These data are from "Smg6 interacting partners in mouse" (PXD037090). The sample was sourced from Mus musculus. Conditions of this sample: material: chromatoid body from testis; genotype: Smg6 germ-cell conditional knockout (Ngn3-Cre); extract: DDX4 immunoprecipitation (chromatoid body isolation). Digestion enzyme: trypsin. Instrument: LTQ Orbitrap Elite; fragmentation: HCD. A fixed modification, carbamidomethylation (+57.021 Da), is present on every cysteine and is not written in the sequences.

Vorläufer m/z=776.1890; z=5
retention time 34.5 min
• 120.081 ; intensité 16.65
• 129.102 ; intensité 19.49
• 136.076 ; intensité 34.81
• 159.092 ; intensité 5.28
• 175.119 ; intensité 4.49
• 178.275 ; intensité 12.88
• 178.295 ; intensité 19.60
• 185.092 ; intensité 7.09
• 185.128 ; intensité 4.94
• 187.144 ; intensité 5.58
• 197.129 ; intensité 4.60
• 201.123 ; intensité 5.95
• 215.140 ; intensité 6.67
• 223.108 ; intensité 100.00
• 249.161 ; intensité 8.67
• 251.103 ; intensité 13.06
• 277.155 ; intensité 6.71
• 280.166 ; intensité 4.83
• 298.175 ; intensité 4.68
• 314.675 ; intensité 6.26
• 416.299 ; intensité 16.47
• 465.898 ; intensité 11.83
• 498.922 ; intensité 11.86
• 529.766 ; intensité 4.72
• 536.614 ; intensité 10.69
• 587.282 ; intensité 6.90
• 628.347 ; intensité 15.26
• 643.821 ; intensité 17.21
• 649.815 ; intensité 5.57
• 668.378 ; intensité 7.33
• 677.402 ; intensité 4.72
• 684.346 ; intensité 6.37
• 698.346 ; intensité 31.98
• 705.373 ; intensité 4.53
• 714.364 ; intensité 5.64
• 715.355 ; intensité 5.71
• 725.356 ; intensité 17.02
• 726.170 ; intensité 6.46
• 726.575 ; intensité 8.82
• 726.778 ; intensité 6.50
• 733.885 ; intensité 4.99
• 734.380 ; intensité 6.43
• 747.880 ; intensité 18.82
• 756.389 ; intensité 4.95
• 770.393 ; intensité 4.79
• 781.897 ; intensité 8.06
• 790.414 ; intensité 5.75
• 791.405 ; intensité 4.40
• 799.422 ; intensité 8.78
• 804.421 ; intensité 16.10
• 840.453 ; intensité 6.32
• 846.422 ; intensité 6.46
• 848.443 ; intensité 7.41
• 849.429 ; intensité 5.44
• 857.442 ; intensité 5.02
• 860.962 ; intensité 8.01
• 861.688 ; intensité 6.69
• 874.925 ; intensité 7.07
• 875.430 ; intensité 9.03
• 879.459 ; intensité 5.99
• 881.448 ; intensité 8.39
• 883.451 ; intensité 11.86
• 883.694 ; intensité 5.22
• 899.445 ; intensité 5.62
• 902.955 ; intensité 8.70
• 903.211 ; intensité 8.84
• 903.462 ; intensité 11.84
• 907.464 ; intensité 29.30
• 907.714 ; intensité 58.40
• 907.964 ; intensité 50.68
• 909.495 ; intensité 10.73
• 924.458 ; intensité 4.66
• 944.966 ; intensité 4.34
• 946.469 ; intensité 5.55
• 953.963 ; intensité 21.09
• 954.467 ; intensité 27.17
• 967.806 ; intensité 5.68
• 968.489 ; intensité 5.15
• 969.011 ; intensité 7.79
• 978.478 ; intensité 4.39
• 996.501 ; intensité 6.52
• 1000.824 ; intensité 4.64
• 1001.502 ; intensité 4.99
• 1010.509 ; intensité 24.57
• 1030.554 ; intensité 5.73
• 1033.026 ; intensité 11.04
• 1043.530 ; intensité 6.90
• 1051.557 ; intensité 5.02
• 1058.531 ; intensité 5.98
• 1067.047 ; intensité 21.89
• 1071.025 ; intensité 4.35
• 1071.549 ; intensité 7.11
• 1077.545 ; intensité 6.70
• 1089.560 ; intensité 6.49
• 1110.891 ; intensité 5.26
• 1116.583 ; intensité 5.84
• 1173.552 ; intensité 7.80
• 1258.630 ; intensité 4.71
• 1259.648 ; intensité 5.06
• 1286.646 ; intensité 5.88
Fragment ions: {"129.102": "y1-H2O", "136.076": "imm Y", "223.108": "a2", "251.103": "b2", "280.166": "int PSL-H2O", "298.175": "int PSL", "416.299": "y3", "529.766": "y8++", "587.282": "y9++", "643.821": "y10++", "668.378": "y5", "725.356": "y11++", "726.170": "y32^5", "781.897": "y12++", "790.414": "y20+++", "799.422": "y6", "846.422": "y13++", "874.925": "y14++", "875.430": "y14++ isotope", "881.448": "y23+++", "924.458": "y24+++", "944.966": "y16-H2O++", "953.963": "y16++", "954.467": "y16++ isotope", "1001.502": "y17-H2O++", "1010.509": "y17++", "1058.531": "y8", "1067.047": "y18++", "1089.560": "b10-NH3", "1116.583": "y19++", "1173.552": "y9", "1286.646": "y10"}
Likeliest peptide: SYPSLTTKVEESGEHVILGTGELYLDCVMHDLRK
How sure: 99%
Modifications: only the fixed ones
Molecular formula: C169H270N44O56S2
Calculated monoisotopic mass: 3875.9074 Da
Precursor error: +0.3 ppm
Cleavages seen: 18 of 33
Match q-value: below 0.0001
Protein: 116 kDa U5 small nuclear ribonucleoprotein component (Eftud2, O08810)
Neutral mass: 3875.909 Da
Residues whose order the peaks leave open: S1-Y2, P3-E10, S12-E14, G19-T20, C27-V28, H30-D31, L32-K34